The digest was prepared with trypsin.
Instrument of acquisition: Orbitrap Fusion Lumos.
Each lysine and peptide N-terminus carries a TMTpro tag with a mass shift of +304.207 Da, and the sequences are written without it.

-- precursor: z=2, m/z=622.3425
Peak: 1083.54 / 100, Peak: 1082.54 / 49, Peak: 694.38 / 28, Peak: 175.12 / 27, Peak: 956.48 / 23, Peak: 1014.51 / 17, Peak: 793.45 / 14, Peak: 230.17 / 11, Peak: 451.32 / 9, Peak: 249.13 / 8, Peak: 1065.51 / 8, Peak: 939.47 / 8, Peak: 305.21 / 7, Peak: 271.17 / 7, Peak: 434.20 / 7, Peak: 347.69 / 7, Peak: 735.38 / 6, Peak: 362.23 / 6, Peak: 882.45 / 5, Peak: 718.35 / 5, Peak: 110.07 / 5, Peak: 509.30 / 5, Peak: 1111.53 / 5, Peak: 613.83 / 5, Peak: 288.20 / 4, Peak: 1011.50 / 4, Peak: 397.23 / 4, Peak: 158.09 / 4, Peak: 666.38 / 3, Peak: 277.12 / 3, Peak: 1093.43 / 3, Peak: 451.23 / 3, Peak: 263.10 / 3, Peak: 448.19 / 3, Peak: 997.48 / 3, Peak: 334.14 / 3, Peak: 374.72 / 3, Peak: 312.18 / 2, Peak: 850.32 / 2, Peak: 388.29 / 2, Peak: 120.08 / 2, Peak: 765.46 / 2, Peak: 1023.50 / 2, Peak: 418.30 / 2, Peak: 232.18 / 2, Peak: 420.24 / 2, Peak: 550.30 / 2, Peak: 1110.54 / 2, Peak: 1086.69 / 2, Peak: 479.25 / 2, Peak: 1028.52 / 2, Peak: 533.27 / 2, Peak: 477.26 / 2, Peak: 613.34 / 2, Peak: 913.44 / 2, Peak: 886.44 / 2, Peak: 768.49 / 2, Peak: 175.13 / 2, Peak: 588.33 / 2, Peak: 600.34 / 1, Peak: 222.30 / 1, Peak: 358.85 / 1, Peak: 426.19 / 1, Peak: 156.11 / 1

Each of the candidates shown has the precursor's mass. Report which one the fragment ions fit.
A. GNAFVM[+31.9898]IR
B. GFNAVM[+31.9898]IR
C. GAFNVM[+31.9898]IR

Answer: B (GFNAVM[+31.9898]IR).

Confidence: 90%
Assignments: 120.08: F immonium, 158.09: y1-NH3, 175.12: y1, 271.17: y2-NH3, 288.20: y2, 305.21: tag ion, 334.14: internal AVM[+31.9898], 362.23: b1, 434.20: y3-NH3, 448.19: internal NAVM[+31.9898], 451.23: y3, 509.30: b2, 533.27: y4-NH3, 550.30: y4, 613.34: prec-H2O++, 613.83: prec-NH3++, 666.38: a4, 694.38: b4, 718.35: y6-NH3, 735.38: y6, 765.46: a5, 793.45: b5, 882.45: y7, 956.48: b6